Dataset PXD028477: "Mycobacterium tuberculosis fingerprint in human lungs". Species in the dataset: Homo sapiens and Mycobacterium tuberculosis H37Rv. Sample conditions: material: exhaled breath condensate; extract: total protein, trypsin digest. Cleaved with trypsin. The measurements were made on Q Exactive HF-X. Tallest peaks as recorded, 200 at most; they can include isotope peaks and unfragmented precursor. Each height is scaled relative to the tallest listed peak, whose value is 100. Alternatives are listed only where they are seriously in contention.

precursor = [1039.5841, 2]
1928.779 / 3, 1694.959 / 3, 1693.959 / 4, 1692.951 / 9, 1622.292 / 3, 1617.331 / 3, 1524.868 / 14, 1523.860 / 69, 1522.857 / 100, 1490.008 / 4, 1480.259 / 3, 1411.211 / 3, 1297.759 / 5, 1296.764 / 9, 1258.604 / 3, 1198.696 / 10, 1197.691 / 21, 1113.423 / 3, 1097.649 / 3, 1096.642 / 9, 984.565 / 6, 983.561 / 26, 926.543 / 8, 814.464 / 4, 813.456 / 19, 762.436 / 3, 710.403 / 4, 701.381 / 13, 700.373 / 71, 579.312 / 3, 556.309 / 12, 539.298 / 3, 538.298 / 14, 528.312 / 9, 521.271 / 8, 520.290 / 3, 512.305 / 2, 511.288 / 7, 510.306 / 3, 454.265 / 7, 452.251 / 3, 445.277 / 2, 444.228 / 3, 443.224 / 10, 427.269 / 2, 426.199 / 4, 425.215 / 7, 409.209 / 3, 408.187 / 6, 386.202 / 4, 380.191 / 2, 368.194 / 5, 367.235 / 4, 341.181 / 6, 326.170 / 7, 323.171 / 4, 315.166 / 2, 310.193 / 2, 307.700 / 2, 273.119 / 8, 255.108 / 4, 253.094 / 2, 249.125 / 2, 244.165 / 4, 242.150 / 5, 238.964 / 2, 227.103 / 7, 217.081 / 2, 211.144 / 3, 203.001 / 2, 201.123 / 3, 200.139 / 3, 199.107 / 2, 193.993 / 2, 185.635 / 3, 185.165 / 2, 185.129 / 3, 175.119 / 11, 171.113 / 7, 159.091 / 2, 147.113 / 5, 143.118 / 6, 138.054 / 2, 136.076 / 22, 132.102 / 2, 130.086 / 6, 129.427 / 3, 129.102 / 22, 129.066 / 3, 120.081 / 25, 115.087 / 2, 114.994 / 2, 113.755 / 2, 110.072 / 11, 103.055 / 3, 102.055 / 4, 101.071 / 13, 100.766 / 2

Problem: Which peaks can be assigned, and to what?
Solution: 101.071 [imm(Q)], 102.055 [imm(E)], 143.118 [int LG-28], 171.113 [int LG], 175.119 [y1], 199.107 [int PE-28], 201.123 [int VT], 211.144 [int LP], 227.103 [int PE], 242.150 [int QL], 255.108 [b3-18], 273.119 [b3], 315.166 [int GGVT], 326.170 [int PEV], 368.194 [b4-18], 386.202 [b4], 425.215 [b5-18], 426.199 [b5-17], 443.224 [b5], 444.228 [b5+i], 528.312 [a6], 538.298 [b6-18], 539.298 [b6-18+i], 556.309 [b6], 700.373 [y8], 701.381 [y8+i], 813.456 [y9], 814.464 [y9+i], 926.543 [y10], 983.561 [y11], 984.565 [y11+i], 1096.642 [y12], 1097.649 [y12+i], 1197.691 [y13], 1198.696 [y13+i], 1296.764 [y14], 1297.759 [y14+i], 1522.857 [y16], 1523.860 [y16+i], 1524.868 [y16+2i], 1692.951 [y18], 1693.959 [y18+i], 1694.959 [y18+2i]

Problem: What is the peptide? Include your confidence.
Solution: GSQLGLPEVTLGLLPGGGGVTR, confident

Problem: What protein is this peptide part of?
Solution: Probable fatty oxidation protein FadB (fadB, O53872, Mycobacterium tuberculosis), residues 134 to 155.

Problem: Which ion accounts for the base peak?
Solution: The annotation at m/z 1522.857 is y16, which stands for the last 16 residues (PEVTLGLLPGGGGVTR), charge 1+.

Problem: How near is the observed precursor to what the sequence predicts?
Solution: The mass error is +0.2 ppm, as the calculated m/z is 1039.5839.

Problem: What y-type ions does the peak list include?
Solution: y1, y8, y9, y10, y11, y12, y13, y14, y16 and y18.